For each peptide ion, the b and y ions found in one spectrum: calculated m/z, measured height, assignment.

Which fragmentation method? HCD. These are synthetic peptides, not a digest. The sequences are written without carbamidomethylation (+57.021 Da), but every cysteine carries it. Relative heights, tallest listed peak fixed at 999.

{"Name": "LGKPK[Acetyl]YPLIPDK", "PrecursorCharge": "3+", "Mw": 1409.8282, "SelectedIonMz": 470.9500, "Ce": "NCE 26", "Mz": [147.113, 171.113, 180.100, 262.140, 283.687, 341.710, 359.193, 365.218, 396.261, 413.745, 423.242, 470.287, 472.277, 556.821, 566.366, 585.361, 620.869, 649.379, 682.413, 729.429, 826.482, 845.477, 939.566, 1112.635], "intensity": [100, 40, 10, 50, 130, 549, 999, 160, 20, 170, 30, 80, 290, 430, 280, 140, 60, 699, 669, 370, 20, 60, 230, 80], "label": ["y1", "b2", "y3++", "y2", "b5++", "y6++", "y3", "b6++", "b4", "b7++", "y7++", "b8++", "y4", "y9++", "b5", "y5", "y10++", "y11++", "y6", "b6", "b7", "y7", "b8", "y9"]}

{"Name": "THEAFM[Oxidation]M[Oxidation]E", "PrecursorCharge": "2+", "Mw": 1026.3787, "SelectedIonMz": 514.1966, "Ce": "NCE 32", "Mz": [148.060, 239.114, 293.635, 295.096, 367.152, 368.156, 439.194, 442.131, 586.262, 589.200, 660.237, 733.297, 880.333], "intensity": [150, 709, 60, 440, 509, 350, 310, 90, 999, 20, 60, 549, 40], "label": ["y1", "b2", "b5++", "y2", "b6++", "b3", "b4", "y3", "b5", "y4", "y5", "b6", "b7"]}

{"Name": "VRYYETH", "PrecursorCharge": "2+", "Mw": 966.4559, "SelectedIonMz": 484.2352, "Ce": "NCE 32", "Mz": [156.077, 256.177, 257.124, 386.167, 419.240, 434.701, 549.230, 582.303, 711.346, 812.394], "intensity": [999, 70, 240, 20, 30, 20, 20, 90, 509, 320], "label": ["y1", "b2", "y2", "y3", "b3", "y6++", "y4", "b4", "b5", "b6"]}

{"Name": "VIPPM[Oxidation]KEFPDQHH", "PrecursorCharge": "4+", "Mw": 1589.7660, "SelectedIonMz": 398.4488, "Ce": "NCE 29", "Mz": [156.077, 211.101, 213.160, 293.136, 317.141, 390.675, 421.194, 427.861, 460.212, 519.244, 536.221, 592.761, 633.274, 641.288, 689.814, 718.356, 746.356, 780.342, 909.385, 1037.480], "intensity": [999, 30, 320, 110, 579, 80, 160, 160, 749, 40, 220, 60, 629, 360, 20, 50, 110, 100, 50, 60], "label": ["y1", "y3++", "b2", "y2", "y5++", "y6++", "y3", "y10+++", "y11+++", "y8++", "y4", "y9++", "y5", "y10++", "y11++", "b12++", "y12++", "y6", "y7", "y8"]}

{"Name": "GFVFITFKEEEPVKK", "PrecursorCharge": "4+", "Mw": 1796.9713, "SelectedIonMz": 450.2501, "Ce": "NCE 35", "Mz": [147.113, 205.097, 236.168, 275.208, 304.166, 374.276, 471.329, 493.779, 567.314, 600.372, 617.838, 665.366, 674.380, 729.414, 747.914, 858.457, 986.552, 1133.620, 1234.668], "intensity": [361, 555, 111, 500, 28, 28, 583, 555, 416, 139, 999, 111, 555, 278, 222, 721, 527, 250, 194], "label": ["y1", "b2", "y4++", "y2", "b3", "y3", "y4", "y8++", "y9++", "y5", "y10++", "b6", "y11++", "y6", "y12++", "y7", "y8", "y9", "y10"]}

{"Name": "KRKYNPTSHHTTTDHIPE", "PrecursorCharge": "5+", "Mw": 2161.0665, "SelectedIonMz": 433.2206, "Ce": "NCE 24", "Mz": [148.060, 245.113, 345.706, 417.223, 444.756, 450.906, 484.588, 556.613, 556.802, 602.299, 625.331, 639.994, 834.416, 902.945], "intensity": [80, 90, 20, 50, 10, 40, 20, 280, 60, 999, 20, 80, 150, 30], "label": ["y1", "y2", "b5++", "b10+++", "b7++", "b11+++", "b12+++", "b14+++", "b9++", "b15+++", "b10++", "b16+++", "b14++", "b15++"]}

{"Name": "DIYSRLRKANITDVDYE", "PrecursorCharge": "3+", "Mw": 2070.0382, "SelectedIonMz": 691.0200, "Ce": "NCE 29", "Mz": [148.060, 229.118, 311.124, 609.341, 665.883, 716.407, 773.920, 823.455, 880.968, 962.500], "intensity": [210, 20, 190, 10, 20, 30, 260, 120, 999, 160], "label": ["y1", "b2", "y2", "b10++", "b11++", "b12++", "b13++", "b14++", "b15++", "b16++"]}

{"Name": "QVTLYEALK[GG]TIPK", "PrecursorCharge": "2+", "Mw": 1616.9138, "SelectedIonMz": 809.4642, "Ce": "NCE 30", "Mz": [147.113, 228.134, 244.166, 329.182, 357.250, 442.266, 458.297, 700.435, 813.519, 884.556, 1013.599, 1176.662, 1289.746, 1390.794], "intensity": [90, 400, 999, 240, 130, 90, 150, 220, 180, 300, 759, 689, 200, 579], "label": ["y1", "b2", "y2", "b3", "y3", "b4", "y4", "y5", "y6", "y7", "y8", "y9", "y10", "y11"]}

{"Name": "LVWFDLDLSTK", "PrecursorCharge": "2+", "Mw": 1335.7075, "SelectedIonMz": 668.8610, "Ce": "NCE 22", "Mz": [147.113, 213.160, 248.160, 335.193, 399.239, 448.277, 546.307, 562.785, 612.319, 661.334, 676.388, 791.415, 889.445, 938.483, 1002.529, 1124.562, 1190.609, 1223.631], "intensity": [30, 400, 30, 40, 150, 10, 50, 999, 110, 40, 60, 240, 20, 390, 10, 929, 10, 30], "label": ["y1", "b2", "y2", "y3", "b3", "y4", "b4", "y9++", "y10++", "b5", "y6", "y7", "b7", "y8", "b8", "y9", "b10", "y10"]}

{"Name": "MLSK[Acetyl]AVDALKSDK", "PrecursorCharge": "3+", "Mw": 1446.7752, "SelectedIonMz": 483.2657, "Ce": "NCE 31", "Mz": [147.113, 239.137, 245.132, 251.638, 262.140, 295.679, 331.198, 332.164, 349.172, 388.711, 438.245, 473.764, 477.267, 502.269, 558.817, 573.307, 590.351, 593.829, 602.333, 658.875, 661.388, 776.415, 787.402, 875.483, 946.520, 1116.626], "intensity": [130, 10, 300, 10, 60, 40, 120, 40, 270, 90, 50, 210, 370, 40, 380, 50, 180, 30, 949, 300, 280, 689, 30, 500, 999, 40], "label": ["y1", "y4++", "b2", "b4++", "y2", "y5++", "y6++", "b3", "y3", "y7++", "y8++", "y9++", "y4", "b4", "y10++", "b5", "y5", "b11++", "y11++", "y12++", "y6", "y7", "b7", "y8", "y9", "y10"]}

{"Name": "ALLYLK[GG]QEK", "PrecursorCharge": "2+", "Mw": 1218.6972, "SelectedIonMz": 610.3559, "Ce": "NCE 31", "Mz": [147.113, 185.128, 276.155, 298.213, 380.222, 404.214, 461.276, 461.753, 518.295, 574.360, 574.837, 646.352, 759.436, 922.499, 1035.583, 1148.667], "intensity": [50, 599, 30, 280, 30, 130, 100, 110, 130, 10, 20, 460, 649, 999, 569, 10], "label": ["y1", "b2", "y2", "b3", "y5++", "y3", "b4", "y6++", "y7++", "b5", "y8++", "y4", "y5", "y6", "y7", "y8"]}

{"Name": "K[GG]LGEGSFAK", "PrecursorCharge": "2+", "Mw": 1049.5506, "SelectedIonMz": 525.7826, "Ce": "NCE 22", "Mz": [147.113, 218.150, 356.229, 365.218, 413.251, 509.272, 542.293, 638.314, 686.347, 695.336, 808.420, 833.415, 904.452], "intensity": [80, 50, 350, 20, 40, 80, 60, 60, 30, 999, 130, 40, 120], "label": ["y1", "y2", "b2", "y3", "b3", "y5", "b4", "y6", "b6", "y7", "y8", "b7", "b8"]}